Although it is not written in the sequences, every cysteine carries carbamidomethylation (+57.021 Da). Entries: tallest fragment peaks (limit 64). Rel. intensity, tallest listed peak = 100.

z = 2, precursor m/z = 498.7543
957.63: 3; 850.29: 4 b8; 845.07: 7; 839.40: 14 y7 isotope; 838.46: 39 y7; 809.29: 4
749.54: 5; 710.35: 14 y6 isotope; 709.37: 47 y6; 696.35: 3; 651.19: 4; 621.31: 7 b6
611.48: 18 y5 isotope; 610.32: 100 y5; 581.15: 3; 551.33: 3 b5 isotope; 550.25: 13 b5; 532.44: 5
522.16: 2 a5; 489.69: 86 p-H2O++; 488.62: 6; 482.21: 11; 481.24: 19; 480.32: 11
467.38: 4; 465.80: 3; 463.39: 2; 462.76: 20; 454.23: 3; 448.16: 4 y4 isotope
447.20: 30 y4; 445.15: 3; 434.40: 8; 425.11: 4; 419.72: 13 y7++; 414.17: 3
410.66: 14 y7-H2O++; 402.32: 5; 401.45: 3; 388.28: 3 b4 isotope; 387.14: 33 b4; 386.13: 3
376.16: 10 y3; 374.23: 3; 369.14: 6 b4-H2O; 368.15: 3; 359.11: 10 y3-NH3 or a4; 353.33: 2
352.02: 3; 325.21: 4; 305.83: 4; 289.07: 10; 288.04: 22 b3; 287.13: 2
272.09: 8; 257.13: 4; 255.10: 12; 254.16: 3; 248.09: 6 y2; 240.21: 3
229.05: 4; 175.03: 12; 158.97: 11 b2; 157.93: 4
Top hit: SAEVYAQTK
Chance of being right: 99%
PTMs: none
Molecular formula: C43H69N11O16
Calculated monoisotopic mass: 995.4924 Da
Explained intensity: 69%
Neutral mass: 995.494 Da
Order not shown by the fragments: S1-A2

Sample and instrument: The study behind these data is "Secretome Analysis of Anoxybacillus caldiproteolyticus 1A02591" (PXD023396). The analysed material came from Thermaerobacillus caldiproteolyticus. Recorded for this sample: strain: 1A02591; material: culture supernatant (secretome); medium: casein medium (0.3% casein, 0.2% yeast extract, artificial seawater, pH 7.5); time: 12 h growth at 55°C; extract: TCA/acetone precipitated proteins, trypsin digest; genome: JAEILW000000000. Cleaved with trypsin. The mass spectrometer used was LTQ Orbitrap Elite, with CID as the fragmentation method. Fragment m/z values are accurate only to about 0.5.